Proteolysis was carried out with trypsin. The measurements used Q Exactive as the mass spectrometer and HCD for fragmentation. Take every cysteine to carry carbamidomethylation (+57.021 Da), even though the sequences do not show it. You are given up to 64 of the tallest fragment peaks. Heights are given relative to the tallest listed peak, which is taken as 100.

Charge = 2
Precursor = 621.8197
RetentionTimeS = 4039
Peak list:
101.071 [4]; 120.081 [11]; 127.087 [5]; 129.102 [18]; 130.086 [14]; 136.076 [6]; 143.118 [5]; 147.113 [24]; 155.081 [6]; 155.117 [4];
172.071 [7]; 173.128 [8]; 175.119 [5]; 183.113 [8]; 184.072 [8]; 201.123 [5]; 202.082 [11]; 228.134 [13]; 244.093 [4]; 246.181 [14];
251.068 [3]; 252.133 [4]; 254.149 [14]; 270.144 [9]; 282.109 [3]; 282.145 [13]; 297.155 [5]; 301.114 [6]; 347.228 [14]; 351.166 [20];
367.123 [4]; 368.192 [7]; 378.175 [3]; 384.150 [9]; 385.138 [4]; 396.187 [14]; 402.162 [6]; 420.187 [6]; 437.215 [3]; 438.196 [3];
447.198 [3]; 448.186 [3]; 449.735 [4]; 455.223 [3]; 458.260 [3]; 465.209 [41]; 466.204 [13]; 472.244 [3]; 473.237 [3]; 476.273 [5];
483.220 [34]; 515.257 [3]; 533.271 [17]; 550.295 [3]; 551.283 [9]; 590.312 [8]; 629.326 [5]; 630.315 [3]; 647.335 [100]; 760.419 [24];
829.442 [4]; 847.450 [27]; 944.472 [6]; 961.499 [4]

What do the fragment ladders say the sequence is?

The uncharged mass of the precursor at m/z 621.8197 (2+) is 1241.625 Da.

y fragments, read from the C-terminus, starting with one water and one proton (19.018):
y1 147.113: +128.095 = K
y2 246.181: +99.068 = V
y3 347.228: +101.047 = T
y4 476.273: +129.045 = E
y5 590.312: +114.039 = N
y6 647.335: +57.023 = G
y7 760.419: +113.084 = L/I
y8 847.450: +87.031 = S
y9 961.499: +114.049 = N
Between the last y ion and the whole peptide (MH+): 281.13 = an unread stretch

The b ions, taken from the N-terminus, build up from a proton (1.007):
b ion 282.145: +281.138 = an unread stretch
b ion 396.187: +114.042 = N
b ion 483.220: +87.033 = S

From these steps alone: (281.138 Da)NSLGNETVK. Read L as L or I.

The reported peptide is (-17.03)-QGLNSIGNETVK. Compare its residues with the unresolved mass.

The gap of 281.138 is (-17.03)-QGL, calculated 281.138.
Its calculated mass is 1241.625 Da, and the precursor gives 1241.625.

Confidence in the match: 0.99
Peak assignments: 147.113 y1, 246.181 y2, 347.228 y3, 476.273 y4, 590.312 y5, 647.335 y6, 760.419 y7, 847.450 y8, 961.499 y9, 282.145 b3, 396.187 b4, 483.220 b5, 129.102 y1-H2O, 130.086 y1-NH3, 458.260 y4-H2O, 629.326 y6-H2O, 630.315 y6-NH3, 829.442 y8-H2O, 944.472 y9-NH3, 472.244 y9-H2O++, 378.175 b4-H2O, 465.209 b5-H2O, 254.149 a3, 368.192 a4, 455.223 a5, 172.071 internal GN, 173.128 internal SI-CO, 183.113 internal SI-H2O, 184.072 internal NS-H2O, 201.123 internal SI, 202.082 internal NS, 228.134 internal LN, 244.093 internal NE, 301.114 internal GNE, 402.162 internal GNET, 101.071 imm(Q)